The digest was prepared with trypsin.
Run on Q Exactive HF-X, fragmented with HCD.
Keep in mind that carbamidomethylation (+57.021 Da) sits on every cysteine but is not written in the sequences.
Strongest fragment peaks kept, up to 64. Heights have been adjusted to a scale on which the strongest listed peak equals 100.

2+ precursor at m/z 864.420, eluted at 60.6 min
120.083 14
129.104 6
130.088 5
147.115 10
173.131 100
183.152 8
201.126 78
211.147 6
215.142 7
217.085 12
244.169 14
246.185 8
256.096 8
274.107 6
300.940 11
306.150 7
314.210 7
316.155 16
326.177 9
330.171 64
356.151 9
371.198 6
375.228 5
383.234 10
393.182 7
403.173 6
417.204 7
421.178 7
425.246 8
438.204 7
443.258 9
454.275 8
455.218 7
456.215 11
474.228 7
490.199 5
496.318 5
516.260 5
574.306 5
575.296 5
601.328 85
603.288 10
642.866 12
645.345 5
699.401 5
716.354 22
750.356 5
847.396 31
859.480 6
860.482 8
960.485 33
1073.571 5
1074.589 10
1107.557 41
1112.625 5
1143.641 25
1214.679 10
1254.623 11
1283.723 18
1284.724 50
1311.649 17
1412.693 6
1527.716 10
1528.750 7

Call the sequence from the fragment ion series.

At charge 2+, a precursor m/z of 864.420 gives a neutral mass of 1726.825 Da.

Reading the y ions from the C-terminus, with water plus a proton (19.018) as the start:
y1 147.115: +128.097 = K
y2 246.185: +99.070 = V
y3 375.228: +129.043 = E
y5 601.328: +226.100 = perhaps E + P (order unknown)
y6 716.354: +115.026 = D
y7 847.396: +131.042 = M
y8 960.485: +113.089 = L/I
y9 1107.557: +147.072 = F
y10 1254.623: +147.066 = F
y11 1311.649: +57.026 = G
y12 1412.693: +101.044 = T
y13 1527.716: +115.023 = D
From the final y ion to the full peptide (MH+): 200.12 = perhaps L/I + S, or T + V (order unknown)

b ladder as read from the N-terminus, with a proton (1.007) as the base:
b2 201.126: +200.119 = perhaps L/I + S, or T + V (order unknown)
b3 316.155: +115.029 = D
b4 417.204: +101.049 = T
b5 474.228: +57.024 = G

What the steps support is [200.119]DTGFFLMD[226.100]EVK; they leave the rest open. L = Leu or Ile.

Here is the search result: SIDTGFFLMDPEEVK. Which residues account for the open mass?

- SI: calculated 200.116, observed 200.119
- PE: calculated 226.095, observed 226.100
The peptide's calculated mass is 1726.812 Da.

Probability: 90%
Fragment annotation:
y1 147.115
y2 246.185
y3 375.228
y5 601.328
y6 716.354
y7 847.396
y8 960.485
y9 1107.557
y10 1254.623
y11 1311.649
y12 1412.693
y13 1527.716
b2 201.126
b3 316.155
b4 417.204
b5 474.228
y1-H2O 129.104
y1-NH3 130.088
b5-H2O 456.215
b6-H2O 603.288
b7-H2O 750.356
a2 173.131
int. DT 217.085
int. DTG-H2O 256.096
int. DTG 274.107
int. TGF 306.150
int. PEE 356.151
int. DTGF 421.178
int. PEEV 455.218
immonium F 120.083
Likely interfering peptide: TVELPIDVTLACGLPK (2+), giving y2 244.169, b3 330.171, b4 443.258, y5 574.306, y6 645.345, y8 859.480, y12 1283.723